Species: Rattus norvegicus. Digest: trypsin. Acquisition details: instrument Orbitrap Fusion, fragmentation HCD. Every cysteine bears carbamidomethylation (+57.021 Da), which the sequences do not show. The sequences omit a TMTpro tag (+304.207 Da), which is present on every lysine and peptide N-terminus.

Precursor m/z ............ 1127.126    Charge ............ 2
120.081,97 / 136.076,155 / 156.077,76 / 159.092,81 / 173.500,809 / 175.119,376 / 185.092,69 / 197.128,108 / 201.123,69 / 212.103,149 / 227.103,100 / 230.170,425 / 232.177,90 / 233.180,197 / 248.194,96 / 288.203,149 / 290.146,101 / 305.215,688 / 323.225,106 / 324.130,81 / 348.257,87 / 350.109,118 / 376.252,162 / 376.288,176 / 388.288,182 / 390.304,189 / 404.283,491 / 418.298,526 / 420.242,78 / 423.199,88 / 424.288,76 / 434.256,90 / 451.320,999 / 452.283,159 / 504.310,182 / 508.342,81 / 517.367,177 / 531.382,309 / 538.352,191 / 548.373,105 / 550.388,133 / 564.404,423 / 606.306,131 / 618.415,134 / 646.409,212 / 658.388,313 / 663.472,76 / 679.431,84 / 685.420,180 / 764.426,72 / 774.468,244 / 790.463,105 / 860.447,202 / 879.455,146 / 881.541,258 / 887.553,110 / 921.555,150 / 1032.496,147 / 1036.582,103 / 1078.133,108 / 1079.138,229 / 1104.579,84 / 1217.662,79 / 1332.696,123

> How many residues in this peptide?
15 residues long.

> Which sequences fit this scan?
LISGDNAEIDLEDLK (0.99)

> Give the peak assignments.
305.215: cleaved tag | 390.304: a1 | 418.298: b1 | 451.320: y1 | 531.382: b2 | 564.404: y2 | 618.415: b3 | 679.431: y3 | 790.463: b5 | 921.555: y5 | 1036.582: y6 | 1104.579: b8 | 1217.662: b9 | 1332.696: b10